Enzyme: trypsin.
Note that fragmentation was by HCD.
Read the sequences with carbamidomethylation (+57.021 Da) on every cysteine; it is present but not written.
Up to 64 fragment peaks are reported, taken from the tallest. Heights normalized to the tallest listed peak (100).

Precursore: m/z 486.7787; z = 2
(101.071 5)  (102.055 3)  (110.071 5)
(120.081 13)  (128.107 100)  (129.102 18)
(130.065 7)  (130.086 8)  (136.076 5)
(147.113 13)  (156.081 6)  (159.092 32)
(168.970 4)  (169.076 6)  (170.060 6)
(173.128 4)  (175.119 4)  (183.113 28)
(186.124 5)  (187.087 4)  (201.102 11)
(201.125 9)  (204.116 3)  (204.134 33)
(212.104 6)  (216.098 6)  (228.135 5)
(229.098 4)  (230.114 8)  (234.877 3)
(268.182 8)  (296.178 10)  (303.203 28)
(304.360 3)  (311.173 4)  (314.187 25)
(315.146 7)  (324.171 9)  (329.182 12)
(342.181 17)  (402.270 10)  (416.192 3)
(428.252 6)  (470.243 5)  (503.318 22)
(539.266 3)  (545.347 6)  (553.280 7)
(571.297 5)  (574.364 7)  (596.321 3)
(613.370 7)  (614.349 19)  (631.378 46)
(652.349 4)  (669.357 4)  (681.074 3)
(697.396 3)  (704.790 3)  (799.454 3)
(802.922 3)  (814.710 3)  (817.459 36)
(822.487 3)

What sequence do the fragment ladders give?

For precursor m/z 486.7787 and charge 2+: neutral mass 971.543 Da.

y ions: C-terminus first, starting mass water plus a proton (19.018):
y1 147.113: +128.095 = K
y2 204.134: +57.021 = G
y3 303.203: +99.069 = V
y4 402.270: +99.067 = V
y5 503.318: +101.048 = T
y6 631.378: +128.060 = Q
y7 817.459: +186.081 = W
From the last y ion to the whole peptide (MH+): 155.09 = L/I with the terminal +42.01

Stepping through the b ions from the N-terminus, beginning from a proton (1.007):
b? 342.181: +341.174 = a stretch that the mass alone does not identify
b? 470.243: +128.062 = Q

It matches [Acetyl]-LWQTVVGK, which is 971.544 Da by calculation. These steps cannot tell L from I.

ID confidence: 99%
Labelled peaks: 147.11: y1 | 204.13: y2 | 303.20: y3 | 402.27: y4 | 503.32: y5 | 631.38: y6 | 817.46: y7 | 342.18: b2 | 470.24: b3 | 129.10: y1-H2O | 130.09: y1-NH3 | 186.12: y2-H2O | 613.37: y6-H2O | 614.35: y6-NH3 | 799.45: y7-H2O | 324.17: b2-H2O | 553.28: b4-H2O | 652.35: b5-H2O | 128.11: a1 | 314.19: a2 | 173.13: TV-CO internal | 183.11: TV-H2O internal | 201.13: TV internal | 212.10: QT-H2O internal | 230.11: QT internal | 311.17: QTV-H2O internal | 315.15: WQ internal | 329.18: QTV internal | 416.19: WQT internal | 428.25: QTVV internal | 101.07: imm. Q | 159.09: imm. W